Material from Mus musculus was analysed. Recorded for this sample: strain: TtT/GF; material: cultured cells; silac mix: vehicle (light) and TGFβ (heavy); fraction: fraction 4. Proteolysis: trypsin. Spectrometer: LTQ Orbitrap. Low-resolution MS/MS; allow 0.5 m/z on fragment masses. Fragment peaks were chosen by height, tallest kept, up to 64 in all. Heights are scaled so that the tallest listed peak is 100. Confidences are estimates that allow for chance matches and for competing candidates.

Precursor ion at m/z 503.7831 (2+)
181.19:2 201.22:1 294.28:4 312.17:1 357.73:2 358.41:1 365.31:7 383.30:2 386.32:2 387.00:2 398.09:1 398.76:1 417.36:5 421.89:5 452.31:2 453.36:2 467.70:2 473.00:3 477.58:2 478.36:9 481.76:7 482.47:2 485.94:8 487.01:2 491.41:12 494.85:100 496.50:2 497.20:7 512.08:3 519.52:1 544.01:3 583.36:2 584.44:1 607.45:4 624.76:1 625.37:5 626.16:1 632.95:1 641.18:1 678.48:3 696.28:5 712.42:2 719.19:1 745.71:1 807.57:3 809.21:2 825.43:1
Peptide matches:
* QAEAELALR[Label:13C(6)], near certain, 99%
Monoisotopic mass: 1005.5550 Da
Intensity explained: 59%
Cleavages seen: 6 of 8
Protein: Plectin (Plec, Q9QXS1)
Location: 1657-1665
Observed mass: 1005.552 Da
Order taken from the database: Q1-A2, L8-R9
Ion assignments: 294.28 y2, 365.31 y3, 478.36 y4, 494.85 prec-H2O^2+, 607.45 y5, 625.37 b6-NH3, 678.48 y6, 696.28 b7-NH3, 807.57 y7